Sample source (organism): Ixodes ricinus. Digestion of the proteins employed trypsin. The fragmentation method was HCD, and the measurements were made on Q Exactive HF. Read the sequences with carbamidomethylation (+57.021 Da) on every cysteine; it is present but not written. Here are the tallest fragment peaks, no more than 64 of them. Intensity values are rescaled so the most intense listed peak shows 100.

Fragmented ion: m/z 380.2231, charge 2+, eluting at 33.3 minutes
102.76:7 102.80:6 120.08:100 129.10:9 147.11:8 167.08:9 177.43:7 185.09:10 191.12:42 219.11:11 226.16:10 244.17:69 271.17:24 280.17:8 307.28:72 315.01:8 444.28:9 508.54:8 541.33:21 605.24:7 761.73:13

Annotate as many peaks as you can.
| m/z | ion |
|---|---|
| 120.08 | imm(F) |
| 244.17 | y2 |
| 191.12 | a2 |
| 271.17 | y5++ |
| 541.33 | y5 |
| 219.11 | b2 |
| 226.16 | y2-H2O |
| 185.09 | int(PS) |
| 444.28 | y4 |
| 129.10 | y1-H2O |
| 167.08 | int(PS-H2O) |
| 147.11 | y1 |

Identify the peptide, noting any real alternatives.
FAPSIPK - 95%

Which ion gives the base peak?
The ion imm(F) accounts for m/z 120.08: the immonium ion of phenylalanine.